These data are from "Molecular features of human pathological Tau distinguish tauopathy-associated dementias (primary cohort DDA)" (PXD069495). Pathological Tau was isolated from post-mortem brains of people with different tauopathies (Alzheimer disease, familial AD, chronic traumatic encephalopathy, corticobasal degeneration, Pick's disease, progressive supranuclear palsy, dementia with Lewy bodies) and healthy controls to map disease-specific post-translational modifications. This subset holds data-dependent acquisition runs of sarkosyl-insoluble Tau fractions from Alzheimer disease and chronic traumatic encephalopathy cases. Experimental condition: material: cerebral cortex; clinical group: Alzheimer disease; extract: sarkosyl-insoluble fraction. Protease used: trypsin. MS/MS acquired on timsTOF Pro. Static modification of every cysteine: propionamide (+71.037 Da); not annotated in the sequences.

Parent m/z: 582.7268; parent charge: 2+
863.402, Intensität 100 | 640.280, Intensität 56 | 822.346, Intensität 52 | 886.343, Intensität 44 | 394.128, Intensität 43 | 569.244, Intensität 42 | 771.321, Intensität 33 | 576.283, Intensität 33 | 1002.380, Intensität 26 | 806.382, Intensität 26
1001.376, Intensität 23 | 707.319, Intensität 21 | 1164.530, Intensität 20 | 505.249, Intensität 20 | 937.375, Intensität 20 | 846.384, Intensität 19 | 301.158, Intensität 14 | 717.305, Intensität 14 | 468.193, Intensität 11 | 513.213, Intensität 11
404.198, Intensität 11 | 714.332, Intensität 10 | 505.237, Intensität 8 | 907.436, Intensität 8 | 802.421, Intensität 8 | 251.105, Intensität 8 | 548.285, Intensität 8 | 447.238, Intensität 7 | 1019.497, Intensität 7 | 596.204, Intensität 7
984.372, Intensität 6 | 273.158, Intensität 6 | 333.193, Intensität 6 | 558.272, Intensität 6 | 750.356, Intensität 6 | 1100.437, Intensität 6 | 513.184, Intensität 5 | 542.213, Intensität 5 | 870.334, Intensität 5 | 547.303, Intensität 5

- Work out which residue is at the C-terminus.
  Lysine, symbol K.

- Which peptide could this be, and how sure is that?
  YDDMATCM(ox)K
Match probability: 0.99
Not ruled out: none found

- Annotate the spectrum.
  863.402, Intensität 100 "?" | 640.280, Intensität 56 "y5" | 822.346, Intensität 52 "y7-CH4SO" | 886.343, Intensität 44 "y7" | 394.128, Intensität 43 "b3" | 569.244, Intensität 42 "y4" | 771.321, Intensität 33 "y6" | 576.283, Intensität 33 "y5-CH4SO" | 1002.380, Intensität 26 "y8 13C" | 806.382, Intensität 26 "?"
1001.376, Intensität 23 "y8" | 707.319, Intensität 21 "y6-CH4SO" | 1164.530, Intensität 20 "?" | 505.249, Intensität 20 "y4-CH4SO" | 937.375, Intensität 20 "y8-CH4SO" | 846.384, Intensität 19 "?" | 301.158, Intensität 14 "?" | 717.305, Intensität 14 "?" | 468.193, Intensität 11 "y3" | 513.213, Intensität 11 "?"
404.198, Intensität 11 "y3-CH4SO" | 714.332, Intensität 10 "?" | 505.237, Intensität 8 "?" | 907.436, Intensität 8 "?" | 802.421, Intensität 8 "?" | 251.105, Intensität 8 "a2" | 548.285, Intensität 8 "?" | 447.238, Intensität 7 "?" | 1019.497, Intensität 7 "?" | 596.204, Intensität 7 "b5"
984.372, Intensität 6 "?" | 273.158, Intensität 6 "?" | 333.193, Intensität 6 "?" | 558.272, Intensität 6 "?" | 750.356, Intensität 6 "?" | 1100.437, Intensität 6 "?" | 513.184, Intensität 5 "?" | 542.213, Intensität 5 "?" | 870.334, Intensität 5 "?" | 547.303, Intensität 5 "?"

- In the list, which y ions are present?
  y3, y4, y5, y6, y7 and y8.

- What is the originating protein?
  14-3-3 protein theta (YWHAQ, P27348), residues 19 to 27.

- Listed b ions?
  b3 and b5.